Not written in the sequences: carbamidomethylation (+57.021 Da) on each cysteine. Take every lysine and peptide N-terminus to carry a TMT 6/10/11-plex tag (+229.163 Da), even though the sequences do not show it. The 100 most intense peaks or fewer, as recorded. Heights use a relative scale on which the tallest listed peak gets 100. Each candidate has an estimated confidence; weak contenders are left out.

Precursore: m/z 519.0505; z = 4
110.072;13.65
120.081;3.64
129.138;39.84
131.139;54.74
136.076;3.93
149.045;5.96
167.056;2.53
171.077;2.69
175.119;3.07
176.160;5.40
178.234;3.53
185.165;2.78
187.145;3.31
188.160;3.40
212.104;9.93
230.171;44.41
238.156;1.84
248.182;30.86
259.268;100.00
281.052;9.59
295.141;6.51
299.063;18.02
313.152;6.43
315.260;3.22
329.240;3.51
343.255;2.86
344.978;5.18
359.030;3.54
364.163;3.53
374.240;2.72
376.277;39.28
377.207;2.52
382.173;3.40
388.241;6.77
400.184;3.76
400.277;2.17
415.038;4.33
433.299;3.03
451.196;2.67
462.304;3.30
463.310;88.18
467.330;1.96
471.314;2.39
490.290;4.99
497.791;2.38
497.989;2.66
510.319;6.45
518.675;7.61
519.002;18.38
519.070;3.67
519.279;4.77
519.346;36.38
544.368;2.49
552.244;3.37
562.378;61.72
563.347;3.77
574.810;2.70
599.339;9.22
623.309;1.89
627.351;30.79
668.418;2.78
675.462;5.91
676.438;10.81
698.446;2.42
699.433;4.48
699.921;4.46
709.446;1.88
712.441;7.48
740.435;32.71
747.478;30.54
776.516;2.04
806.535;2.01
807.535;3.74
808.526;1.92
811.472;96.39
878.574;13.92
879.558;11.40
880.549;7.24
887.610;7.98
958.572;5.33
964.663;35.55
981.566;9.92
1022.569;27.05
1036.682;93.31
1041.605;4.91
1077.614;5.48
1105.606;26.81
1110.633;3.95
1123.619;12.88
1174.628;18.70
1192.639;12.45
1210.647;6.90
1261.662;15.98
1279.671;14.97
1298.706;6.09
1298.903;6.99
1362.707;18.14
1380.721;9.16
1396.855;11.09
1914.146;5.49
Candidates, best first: {"M[+15.9949]IHLAPNTSSTIVSK": "99%"}
Modifications: oxidation on M1; Theoretical neutral mass: 2072.1706 Da; Precursor mass error: +1.1 ppm; Intensity explained: 52%; Bond coverage: 13 of 14; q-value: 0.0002; Protein match: Iron-sulfur cluster assembly protein SufB (sufB, O32162); Residues: 331-345; Protein's organism: Bacillus subtilis; Stretches of unproven order: P6-N7
Explained peaks: [(376.277, "y(1)"), (463.310, "y(2)"), (562.378, "y(3)"), (675.462, "y(4)"), (776.516, "y(5)"), (377.207, "b(1)"), (490.290, "b(2)"), (627.351, "b(3)"), (740.435, "b(4)"), (811.472, "b(5)"), (1022.569, "b(7)"), (1123.619, "b(8)"), (1210.647, "b(9)"), (544.368, "y(3)-H2O"), (676.438, "b(4)-CH4SO"), (747.478, "b(5)-CH4SO"), (958.572, "b(7)-CH4SO"), (1105.606, "b(8)-H2O"), (1192.639, "b(9)-H2O"), (1279.671, "b(10)-H2O"), (1380.721, "b(11)-H2O"), (712.441, "a(4)"), (212.104, "internal-PN"), (295.141, "internal-PNT-H2O"), (313.152, "internal-PNT"), (400.184, "internal-PNTS"), (110.072, "Imm-H"), (230.171, "whole tag"), (129.138, "reporter ion"), (131.139, "reporter ion")]

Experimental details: The sample was taken from Bacillus subtilis PY79. Sample details: strain: PY79; material: mature spores; extract: high pH reversed-phase peptide fraction; fraction: 7. The sample was digested using trypsin. Analysis was carried out on Orbitrap Fusion.